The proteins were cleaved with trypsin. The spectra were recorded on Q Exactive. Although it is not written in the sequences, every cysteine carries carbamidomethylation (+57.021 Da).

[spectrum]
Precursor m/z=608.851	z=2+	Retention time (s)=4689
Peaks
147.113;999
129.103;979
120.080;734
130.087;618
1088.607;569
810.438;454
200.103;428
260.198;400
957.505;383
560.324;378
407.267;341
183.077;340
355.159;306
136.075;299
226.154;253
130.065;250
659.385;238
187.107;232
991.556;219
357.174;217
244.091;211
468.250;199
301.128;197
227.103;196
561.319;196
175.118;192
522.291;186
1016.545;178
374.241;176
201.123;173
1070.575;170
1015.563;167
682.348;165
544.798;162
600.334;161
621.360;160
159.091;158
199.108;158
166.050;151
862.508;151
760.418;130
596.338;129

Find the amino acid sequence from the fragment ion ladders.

Since the precursor at m/z 608.851 has charge 2+, its neutral mass is 1215.687 Da.

Here is the y series, read from the C-terminus and starting from water plus a proton (19.018):
y1 147.113: +128.095 = K
y2 260.198: +113.085 = L/I
y3 407.267: +147.069 = F
y4 522.291: +115.024 = D
y5 621.360: +99.069 = V
y7 862.508: +241.148 = a gap consistent with L/I + Q
y8 991.556: +129.048 = E
y9 1088.607: +97.051 = P
Subtract the last y ion from the whole peptide (MH+): 128.09 = K

The b ions, taken from the N-terminus, build up from a proton (1.007):
b2 226.154: +225.147 = a gap consistent with K + P
b ion 596.338: +370.184 = unidentified residues
b ion 810.438: +214.100 = a gap consistent with D + V
b ion 957.505: +147.067 = F
b ion 1070.575: +113.070 = L/I
Remainder from the last b ion to MH+ minus water: 128.11 = K

Putting the steps together: KPE<gap 241.148>VDFLK. This is not a full sequence. Each L may be isoleucine.

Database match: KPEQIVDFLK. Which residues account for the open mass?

QI accounts for the 241.148 gap (calc. 241.143).
Its calculated mass is 1215.686 Da, and the precursor gives 1215.687.

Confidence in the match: secure, 99%
Fragment assignments: 120.080 [imm. F] | 129.103 [y1-H2O] | 130.087 [y1-NH3] | 147.113 [y1] | 199.108 [int(PE-CO)] | 226.154 [b2] | 227.103 [int(PE)] | 260.198 [y2] | 355.159 [int(PEQ)] | 407.267 [y3] | 522.291 [y4] | 544.798 [y9++] | 596.338 [b5] | 600.334 [precursor-NH3++] | 621.360 [y5] | 810.438 [b7] | 862.508 [y7] | 957.505 [b8] | 991.556 [y8] | 1070.575 [b9] | 1088.607 [y9]